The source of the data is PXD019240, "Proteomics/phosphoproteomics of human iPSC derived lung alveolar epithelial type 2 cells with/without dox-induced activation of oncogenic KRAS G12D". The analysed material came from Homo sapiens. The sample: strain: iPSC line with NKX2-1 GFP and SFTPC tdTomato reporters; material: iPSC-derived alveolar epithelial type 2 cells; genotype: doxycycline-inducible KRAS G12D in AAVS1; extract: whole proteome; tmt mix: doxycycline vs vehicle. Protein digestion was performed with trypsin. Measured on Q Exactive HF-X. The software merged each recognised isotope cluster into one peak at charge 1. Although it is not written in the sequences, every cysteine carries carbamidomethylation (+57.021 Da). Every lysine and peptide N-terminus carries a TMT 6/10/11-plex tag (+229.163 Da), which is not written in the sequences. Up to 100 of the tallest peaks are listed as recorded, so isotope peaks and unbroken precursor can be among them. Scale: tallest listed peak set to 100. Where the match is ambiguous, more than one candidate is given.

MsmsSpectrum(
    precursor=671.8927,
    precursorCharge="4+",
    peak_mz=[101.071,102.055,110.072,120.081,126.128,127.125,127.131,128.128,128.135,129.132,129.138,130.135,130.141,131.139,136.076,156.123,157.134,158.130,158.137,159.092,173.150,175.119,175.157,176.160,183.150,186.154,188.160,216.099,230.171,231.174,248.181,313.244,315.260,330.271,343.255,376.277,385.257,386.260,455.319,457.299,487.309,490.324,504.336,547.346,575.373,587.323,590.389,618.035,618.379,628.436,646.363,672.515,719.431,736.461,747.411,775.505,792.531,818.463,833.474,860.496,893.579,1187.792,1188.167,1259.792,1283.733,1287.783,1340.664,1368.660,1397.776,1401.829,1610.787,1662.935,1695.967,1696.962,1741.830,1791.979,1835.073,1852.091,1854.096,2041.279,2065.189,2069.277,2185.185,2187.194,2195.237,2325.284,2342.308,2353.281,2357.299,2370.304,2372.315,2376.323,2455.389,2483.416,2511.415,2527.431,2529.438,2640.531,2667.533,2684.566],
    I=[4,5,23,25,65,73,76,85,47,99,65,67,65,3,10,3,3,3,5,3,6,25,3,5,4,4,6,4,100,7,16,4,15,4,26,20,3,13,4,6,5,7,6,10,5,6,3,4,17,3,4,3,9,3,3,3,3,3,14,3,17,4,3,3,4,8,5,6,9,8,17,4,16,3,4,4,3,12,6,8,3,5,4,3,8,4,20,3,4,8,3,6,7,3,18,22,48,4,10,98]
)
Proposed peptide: LFGATNPKNFNETFLKR
Estimated confidence: almost certain, 99%
Elemental formula: C116[13C]12H201N28[15N]3O31; Monoisotopic mass: 2683.5418 Da; Matched intensity: 73%; Bond coverage: 12 of 16; Observed mass: 2683.542 Da; Order not shown by the fragments: P7-K8, F10-N11, F14-K16
Annotation: 102.055 -> imm. E, 120.081 -> imm. F, 126.128 -> reporter, 127.125 -> reporter, 127.131 -> reporter, 128.128 -> reporter, 128.135 -> reporter, 129.132 -> reporter, 129.138 -> reporter, 130.135 -> reporter, 130.141 -> reporter, 131.139 -> reporter, 175.119 -> y1, 230.171 -> cleaved tag, 231.174 -> cleaved tag M+1, 315.260 -> a1, 343.255 -> b1, 490.324 -> b2, 547.346 -> b3, 590.389 -> a4, 618.035 -> y11+++, 618.379 -> b4, 628.436 -> y3-NH3, 719.431 -> b5, 775.505 -> y4-NH3, 792.531 -> y4, 833.474 -> b6, 893.579 -> y5, 1259.792 -> a8, 1283.733 -> y8, 1287.783 -> b8, 1397.776 -> y9, 1401.829 -> b9, 1662.935 -> b11, 1791.979 -> b12, 1835.073 -> y11-NH3, 1852.091 -> y11, 2195.237 -> y15, 2325.284 -> y16-NH3, 2342.308 -> y16, 2684.566 -> precursor